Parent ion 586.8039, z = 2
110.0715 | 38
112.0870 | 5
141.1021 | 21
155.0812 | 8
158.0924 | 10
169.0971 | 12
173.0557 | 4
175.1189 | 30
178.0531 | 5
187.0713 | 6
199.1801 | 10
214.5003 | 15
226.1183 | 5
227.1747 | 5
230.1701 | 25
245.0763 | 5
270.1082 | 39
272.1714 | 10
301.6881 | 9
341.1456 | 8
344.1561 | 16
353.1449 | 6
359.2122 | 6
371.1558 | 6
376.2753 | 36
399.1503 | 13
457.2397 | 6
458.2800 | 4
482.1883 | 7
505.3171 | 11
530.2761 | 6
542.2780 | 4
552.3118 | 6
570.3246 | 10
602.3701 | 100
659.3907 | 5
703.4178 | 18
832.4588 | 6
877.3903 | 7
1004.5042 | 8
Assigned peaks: 602.3701 y3, 270.1082 internal PGD, 376.2753 y1, 230.1701 tag ion, 141.1021 a2, 703.4178 y4, 399.1503 internal PGDE, 169.0971 b2, 505.3171 y2, 155.0812 internal PG, 1004.5042 y7, 341.1456 b4, 832.4588 y5, 226.1183 b3, 245.0763 internal DE, 173.0557 internal GD, 542.2780 y8-H2O++
Suggested sequence: APGDETPEK(tmt) (firm)
Monoisotopic mass: 1171.5924 Da | Error: +0.7 ppm | Explained intensity: 58% | Backbone bonds with an ion: 7 of 8 | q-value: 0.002 | Neutral mass: 1171.593 Da | Stretches of unproven order: A1-P2

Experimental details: The digestion used trypsin.